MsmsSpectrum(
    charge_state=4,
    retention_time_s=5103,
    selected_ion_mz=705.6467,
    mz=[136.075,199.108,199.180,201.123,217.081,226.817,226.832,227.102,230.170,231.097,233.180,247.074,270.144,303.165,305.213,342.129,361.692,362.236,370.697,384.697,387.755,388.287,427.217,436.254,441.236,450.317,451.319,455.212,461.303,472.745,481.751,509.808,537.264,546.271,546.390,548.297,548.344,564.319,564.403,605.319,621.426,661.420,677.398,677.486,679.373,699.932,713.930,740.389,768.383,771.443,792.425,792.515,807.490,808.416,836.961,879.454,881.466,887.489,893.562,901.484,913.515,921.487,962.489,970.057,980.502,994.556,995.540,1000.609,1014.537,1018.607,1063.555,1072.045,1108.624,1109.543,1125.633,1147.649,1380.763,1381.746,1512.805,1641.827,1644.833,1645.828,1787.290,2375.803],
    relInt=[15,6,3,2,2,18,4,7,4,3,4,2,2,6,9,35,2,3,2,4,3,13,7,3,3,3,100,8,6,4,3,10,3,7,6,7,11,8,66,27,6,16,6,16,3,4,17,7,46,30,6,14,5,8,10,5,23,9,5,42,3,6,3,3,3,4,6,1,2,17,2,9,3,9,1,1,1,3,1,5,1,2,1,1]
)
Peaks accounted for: {"451.319": "y1 +K[TMTpro]", "564.403": "y2 +L", "677.486": "y3 +L", "792.515": "y4 +D", "1018.607": "y6 +PE", "509.808": "y6^2", "1147.649": "y7 +E", "913.515": "y10^2 +K[TMTpro]DM", "970.057": "y11^2 +L", "362.236": "b1 +[TMTpro]-G", "548.297": "b3 +AD", "605.319": "b4 +G", "768.383": "b5 +Y", "881.466": "b6 +L", "994.556": "b7 +L", "713.930": "b8^2 +K[TMTpro]", "771.443": "b9^2 +D", "836.961": "b10^2 +M", "901.484": "b11^2 +E", "1014.537": "b13^2 +PE", "1072.045": "b14^2 +D", "546.390": "y2-H2O", "387.755": "y4-H2O^2", "740.389": "a5", "199.108": "internal EP-CO", "227.102": "internal EP", "247.074": "internal DM", "342.129": "internal PED", "455.212": "internal PEDL", "661.420": "internal LK[TMTpro]D", "679.373": "internal K[TMTpro]DM", "808.416": "internal K[TMTpro]DME", "136.075": "Imm-Y", "305.213": "whole tag"}
Leading candidate: [TMTpro]-GADGYLLK[TMTpro]DMEPEDLLK[TMTpro]
Confidence in the match: secure, 99%
Competing matches: none found
Elemental formula: C108[13C]21H210N22[15N]6O38S; Monoisotopic mass: 2818.5608 Da; Mass error: -1.1 ppm; Explained intensity: 72%; Backbone bonds with an ion: 14 of 16; Neutral mass: 2818.558 Da

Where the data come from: enzyme=trypsin. Spectrometer: Orbitrap Fusion Lumos.